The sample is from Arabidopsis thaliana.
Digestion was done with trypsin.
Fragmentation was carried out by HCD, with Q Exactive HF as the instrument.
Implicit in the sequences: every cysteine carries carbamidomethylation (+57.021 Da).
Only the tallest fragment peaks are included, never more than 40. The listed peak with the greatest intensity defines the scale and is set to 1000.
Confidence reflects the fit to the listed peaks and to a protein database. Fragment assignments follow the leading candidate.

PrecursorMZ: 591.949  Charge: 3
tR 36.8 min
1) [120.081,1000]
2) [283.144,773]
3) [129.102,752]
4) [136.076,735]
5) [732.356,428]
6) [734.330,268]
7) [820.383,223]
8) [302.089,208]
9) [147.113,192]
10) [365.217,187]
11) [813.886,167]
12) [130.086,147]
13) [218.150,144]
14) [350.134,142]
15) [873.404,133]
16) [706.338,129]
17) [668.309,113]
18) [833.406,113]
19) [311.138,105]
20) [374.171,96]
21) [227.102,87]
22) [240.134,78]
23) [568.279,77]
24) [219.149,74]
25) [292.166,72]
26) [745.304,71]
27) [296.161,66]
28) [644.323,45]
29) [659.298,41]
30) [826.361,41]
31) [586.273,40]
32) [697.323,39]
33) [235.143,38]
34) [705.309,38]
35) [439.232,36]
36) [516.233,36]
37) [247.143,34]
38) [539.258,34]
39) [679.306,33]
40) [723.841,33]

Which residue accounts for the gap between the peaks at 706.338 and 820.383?
Subtraction gives 114.045, which matches the residue mass of asparagine (N) (114.043).

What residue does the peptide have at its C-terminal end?
K, lysine.

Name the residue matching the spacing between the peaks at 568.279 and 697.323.
The gap is 129.044, which matches glutamate (E), residue mass 129.043.

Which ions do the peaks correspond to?
| m/z | ion |
|---|---|
| 120.081 | Imm-F |
| 129.102 | y1-H2O |
| 130.086 | y1-NH3 |
| 136.076 | Imm-Y |
| 147.113 | y1 |
| 218.150 | y2 |
| 227.102 | internal PE |
| 283.144 | a2 |
| 292.166 | internal YK |
| 296.161 | y5++ |
| 311.138 | b2 |
| 365.217 | y3 |
| 374.171 | internal PEF |
| 439.232 | b3 |
| 516.233 | internal KEEE |
| 539.258 | y9++ |
| 568.279 | b4 |
| 586.273 | parent-NH3+++ |
| 659.298 | y11-H2O++ |
| 668.309 | y11++ |
| 679.306 | b5-H2O |
| 697.323 | b5 |
| 705.309 | b11++ |
| 706.338 | y6 |
| 723.841 | y12-NH3++ |
| 732.356 | y12++ |
| 813.886 | y13++ |
| 820.383 | y7 |
| 826.361 | b6 |

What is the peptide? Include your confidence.
FYKEEEKNDPEFAK
P(correct): 0.85
Could also be: FYKEEEKNEPDFAK, 0.15
The evidence is split between these peptides.

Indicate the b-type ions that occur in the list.
b2, b3, b4, b5, b6 and b11.

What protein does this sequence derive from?
Phosphoglycerate kinase 1, chloroplastic (PGK1, Q9LD57), residues 198 to 211.

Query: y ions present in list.
y1, y2, y3, y5, y6, y7, y9, y11, y12 and y13.

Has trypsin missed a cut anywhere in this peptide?
Count: 2. Location: after K3 and K7.